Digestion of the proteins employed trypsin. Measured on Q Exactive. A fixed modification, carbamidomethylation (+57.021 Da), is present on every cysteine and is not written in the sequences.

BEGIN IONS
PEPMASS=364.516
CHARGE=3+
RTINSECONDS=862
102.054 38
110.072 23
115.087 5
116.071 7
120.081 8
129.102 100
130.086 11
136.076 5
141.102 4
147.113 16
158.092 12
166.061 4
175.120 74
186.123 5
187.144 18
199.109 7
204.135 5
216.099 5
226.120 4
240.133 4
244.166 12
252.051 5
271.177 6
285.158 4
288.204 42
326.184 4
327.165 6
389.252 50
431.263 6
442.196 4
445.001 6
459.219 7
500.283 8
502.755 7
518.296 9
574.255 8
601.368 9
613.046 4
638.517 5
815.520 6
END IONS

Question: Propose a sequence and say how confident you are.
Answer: KNTDDETIR (0.99)

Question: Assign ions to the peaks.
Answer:
y1-NH3: 158.09
y1: 175.12
y3-H2O²⁺: 186.12
internal NT: 216.10
b2-NH3: 226.12
y2-NH3: 271.18
y2: 288.20
b3-H2O: 326.18
b3-NH3: 327.17
y3: 389.25
b4-NH3: 442.20
b4: 459.22
y4-H2O: 500.28
y4: 518.30
b5: 574.26

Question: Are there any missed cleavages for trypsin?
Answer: Missed sites: 1, after K1.

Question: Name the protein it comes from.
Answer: C4-type zinc ribbon domain-containing protein (HMPREF9195_02183, A0AA87NQI1, Treponema medium), residues 51 to 59.

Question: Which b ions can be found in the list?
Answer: b4 and b5.